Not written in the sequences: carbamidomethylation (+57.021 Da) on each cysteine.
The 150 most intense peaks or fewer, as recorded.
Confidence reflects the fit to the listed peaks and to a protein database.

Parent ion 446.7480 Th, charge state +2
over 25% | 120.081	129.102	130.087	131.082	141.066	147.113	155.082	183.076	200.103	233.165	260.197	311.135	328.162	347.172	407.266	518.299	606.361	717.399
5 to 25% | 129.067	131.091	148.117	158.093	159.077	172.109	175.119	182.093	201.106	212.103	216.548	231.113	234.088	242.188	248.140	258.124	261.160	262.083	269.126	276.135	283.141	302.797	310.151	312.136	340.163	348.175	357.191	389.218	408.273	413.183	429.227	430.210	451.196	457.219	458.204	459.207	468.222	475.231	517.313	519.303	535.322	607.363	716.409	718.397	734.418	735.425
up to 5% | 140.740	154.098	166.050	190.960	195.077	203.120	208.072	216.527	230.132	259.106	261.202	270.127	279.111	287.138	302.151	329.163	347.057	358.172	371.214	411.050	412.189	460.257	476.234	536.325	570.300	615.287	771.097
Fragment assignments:
120.081 → immonium F
129.102 → y1-H2O
130.087 → y1-NH3
131.082 → a2
131.091 → y1-NH3 13C
141.066 → b2-H2O
147.113 → y1
148.117 → y1 13C
159.077 → b2
172.109 → QA-CO internal
200.103 → QA internal
201.106 → QA internal 13C
233.165 → FI-CO internal
242.188 → y2-H2O
248.140 → QF-CO internal
260.197 → y2
261.160 → FI internal
261.202 → y2 13C
269.126 → b3-H2O
270.127 → b3-H2O 13C
276.135 → QF internal
287.138 → b3
328.162 → QAQ internal
329.163 → QAQ internal 13C
340.163 → b4-H2O
347.172 → AQF internal
348.175 → AQF internal 13C
358.172 → b4
389.218 → QFI internal
407.266 → y3
408.273 → y3 13C
460.257 → AQFI internal
468.222 → b5-H2O
475.231 → QAQF internal
476.234 → QAQF internal 13C
517.313 → y4-H2O
518.299 → y4-NH3
519.303 → y4-NH3 13C
535.322 → y4
536.325 → y4 13C
606.361 → y5
607.363 → y5 13C
615.287 → b6-H2O
717.399 → y6-NH3
718.397 → y6-NH3 13C
734.418 → y6
735.425 → y6 13C
Candidate: GTQAQFIK - 0.99
Formula: C40H65N11O12
Calculated mass: 891.4814 Da
Mass error: +0.0 ppm
Bond coverage: 6 of 7
From protein: Adenylate kinase (adk, B4F1Q2)
Organism: Proteus mirabilis
Neutral mass: 891.481 Da
Residues the ladder does not order: G1-T2

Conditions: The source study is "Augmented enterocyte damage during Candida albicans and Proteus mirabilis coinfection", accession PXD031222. Species in the dataset: Candida albicans and Proteus mirabilis HI4320. Experimental condition: strain: HI4320; medium: KBM cell culture medium; treatment: none (unconditioned medium); time: 5 h. Digestion: trypsin. Analysis was carried out on Q Exactive HF.